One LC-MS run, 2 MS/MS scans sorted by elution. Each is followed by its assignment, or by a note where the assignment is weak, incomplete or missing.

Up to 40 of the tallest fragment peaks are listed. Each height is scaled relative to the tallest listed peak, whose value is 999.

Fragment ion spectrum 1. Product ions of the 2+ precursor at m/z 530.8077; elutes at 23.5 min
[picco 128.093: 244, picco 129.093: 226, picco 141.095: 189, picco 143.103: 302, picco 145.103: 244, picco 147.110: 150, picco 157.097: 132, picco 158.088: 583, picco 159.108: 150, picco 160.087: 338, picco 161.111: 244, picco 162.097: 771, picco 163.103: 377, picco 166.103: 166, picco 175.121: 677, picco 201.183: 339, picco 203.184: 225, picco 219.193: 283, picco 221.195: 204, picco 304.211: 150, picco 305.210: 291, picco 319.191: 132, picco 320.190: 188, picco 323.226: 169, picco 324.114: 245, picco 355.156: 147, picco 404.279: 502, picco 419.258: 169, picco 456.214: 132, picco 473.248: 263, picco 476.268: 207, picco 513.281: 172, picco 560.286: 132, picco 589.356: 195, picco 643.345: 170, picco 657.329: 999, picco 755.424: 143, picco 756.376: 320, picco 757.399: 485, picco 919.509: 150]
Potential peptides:
1. (itraq8)-VPSGGPSR	medium, 65%
2. another sequence or form	very low, 35%
Fragment annotation: [(657.33, "y7+"), (175.12, "y1+"), (404.28, "b1+"), (473.25, "y5+"), (456.21, "y5-NH3+"), (560.29, "y6+")]

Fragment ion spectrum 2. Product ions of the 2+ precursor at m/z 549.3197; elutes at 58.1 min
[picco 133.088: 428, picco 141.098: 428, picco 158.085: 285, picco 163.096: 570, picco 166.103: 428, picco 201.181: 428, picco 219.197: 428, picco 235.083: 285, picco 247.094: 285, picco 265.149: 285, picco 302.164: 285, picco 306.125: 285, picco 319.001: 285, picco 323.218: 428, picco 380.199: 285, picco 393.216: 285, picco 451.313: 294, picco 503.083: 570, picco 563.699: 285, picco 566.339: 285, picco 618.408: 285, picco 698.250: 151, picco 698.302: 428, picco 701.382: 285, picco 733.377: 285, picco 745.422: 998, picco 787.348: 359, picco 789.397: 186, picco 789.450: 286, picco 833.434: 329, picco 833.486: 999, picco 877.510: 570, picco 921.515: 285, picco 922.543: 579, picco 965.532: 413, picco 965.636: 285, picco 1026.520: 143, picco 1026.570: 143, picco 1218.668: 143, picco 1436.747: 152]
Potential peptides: no confident match

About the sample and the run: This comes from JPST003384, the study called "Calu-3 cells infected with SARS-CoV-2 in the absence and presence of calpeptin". Sample species: Homo sapiens. Sample details: strain: Calu-3; material: cells. Proteins were digested with trypsin. Data acquired on TripleTOF 5600.